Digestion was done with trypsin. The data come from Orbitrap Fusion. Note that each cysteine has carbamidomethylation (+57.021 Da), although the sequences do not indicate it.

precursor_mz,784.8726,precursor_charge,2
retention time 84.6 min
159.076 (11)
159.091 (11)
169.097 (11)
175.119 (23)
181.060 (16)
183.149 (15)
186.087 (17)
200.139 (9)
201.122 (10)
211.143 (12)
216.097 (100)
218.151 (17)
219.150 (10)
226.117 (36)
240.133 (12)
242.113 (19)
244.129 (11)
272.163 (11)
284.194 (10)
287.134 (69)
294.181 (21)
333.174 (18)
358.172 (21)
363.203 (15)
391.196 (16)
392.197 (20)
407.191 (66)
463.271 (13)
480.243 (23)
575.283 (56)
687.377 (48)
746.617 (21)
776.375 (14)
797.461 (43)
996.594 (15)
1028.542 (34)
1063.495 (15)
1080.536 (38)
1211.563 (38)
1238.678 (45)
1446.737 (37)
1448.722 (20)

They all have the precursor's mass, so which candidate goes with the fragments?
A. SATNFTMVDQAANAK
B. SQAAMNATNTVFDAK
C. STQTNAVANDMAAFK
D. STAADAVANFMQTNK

Candidate B.

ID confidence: high
Assigned peaks: y2-H2O 200.14, y2-NH3 201.12, b2 216.10, y2 218.15, b3 287.13, y3 333.17, b4 358.17, y4 480.24, y7-H2O 776.38, y10-NH3 1063.50, y10 1080.54, y11 1211.56